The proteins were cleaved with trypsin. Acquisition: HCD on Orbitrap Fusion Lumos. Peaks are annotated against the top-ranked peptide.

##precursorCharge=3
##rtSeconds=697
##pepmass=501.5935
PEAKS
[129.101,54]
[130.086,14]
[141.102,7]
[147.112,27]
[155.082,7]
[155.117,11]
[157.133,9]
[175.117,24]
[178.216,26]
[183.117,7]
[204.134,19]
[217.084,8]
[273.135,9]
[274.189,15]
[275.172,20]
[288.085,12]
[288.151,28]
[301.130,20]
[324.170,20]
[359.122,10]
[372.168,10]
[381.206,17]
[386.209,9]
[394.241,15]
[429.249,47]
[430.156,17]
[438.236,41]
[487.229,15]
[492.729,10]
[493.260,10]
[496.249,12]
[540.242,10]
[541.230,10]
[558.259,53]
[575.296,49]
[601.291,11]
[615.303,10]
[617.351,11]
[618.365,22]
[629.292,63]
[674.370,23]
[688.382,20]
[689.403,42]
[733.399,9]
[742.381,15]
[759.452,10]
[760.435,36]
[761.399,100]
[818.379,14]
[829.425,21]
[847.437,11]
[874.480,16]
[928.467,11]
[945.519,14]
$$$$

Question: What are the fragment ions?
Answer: 129.10 y(1)-H2O; 130.09 y(1)-NH3; 147.11 y(1); 204.13 y(2); 273.14 HY-CO internal; 275.17 y(3); 288.09 DGD internal; 288.15 y(5)++; 301.13 HY internal; 324.17 SVH internal; 359.12 ADGD internal; 372.17 HYA internal; 381.21 y(7)++; 386.21 b(4); 438.24 y(4); 487.23 SVHY internal; 540.24 b(6)-H2O; 541.23 b(6)-NH3; 558.26 b(6); 575.30 y(5); 629.29 b(7); 674.37 y(6); 742.38 b(8); 761.40 y(7); 874.48 y(8); 928.47 b(10); 945.52 y(9)

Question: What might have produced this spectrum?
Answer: KAADGDAISVHYAGK (near certain)

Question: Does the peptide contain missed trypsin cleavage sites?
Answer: 1 missed: after K1.

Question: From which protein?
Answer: Uncharacterized protein (I4F81_009048, A0ACC3C9Q3, Pyropia yezoensis), residues 106 to 120.